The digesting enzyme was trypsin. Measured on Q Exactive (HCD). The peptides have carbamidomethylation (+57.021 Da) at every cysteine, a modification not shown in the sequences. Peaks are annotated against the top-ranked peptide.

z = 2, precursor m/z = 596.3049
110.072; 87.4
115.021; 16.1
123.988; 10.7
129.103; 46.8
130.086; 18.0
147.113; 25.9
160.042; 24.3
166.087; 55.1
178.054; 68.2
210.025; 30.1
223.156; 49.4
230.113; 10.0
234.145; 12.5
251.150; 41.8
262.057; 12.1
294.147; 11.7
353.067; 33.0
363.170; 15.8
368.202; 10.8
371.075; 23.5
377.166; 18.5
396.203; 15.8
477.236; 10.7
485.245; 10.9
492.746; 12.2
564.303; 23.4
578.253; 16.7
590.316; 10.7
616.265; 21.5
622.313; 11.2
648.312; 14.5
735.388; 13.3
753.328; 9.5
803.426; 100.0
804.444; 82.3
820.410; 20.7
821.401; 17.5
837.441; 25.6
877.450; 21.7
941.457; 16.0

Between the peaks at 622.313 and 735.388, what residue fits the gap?
The step is 113.075; leucine or isoleucine (L/I) has residue mass 113.084 and matches it.

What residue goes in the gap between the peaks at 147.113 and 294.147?
A gap of 147.034 fits methionine (M) with oxidation, residue mass 147.035.

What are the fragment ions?
147.113 = y1, 294.147 = y2, 941.457 = y7, 251.150 = b2, 622.313 = b5, 735.388 = b6, 368.202 = b6^2+, 129.103 = y1-18, 130.086 = y1-17, 877.450 = y7-64, 396.203 = b3-18, 223.156 = a2, 564.303 = prec-64^2+, 110.072 = immonium H

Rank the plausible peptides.
HLYHALYM(+15.99)K (98%)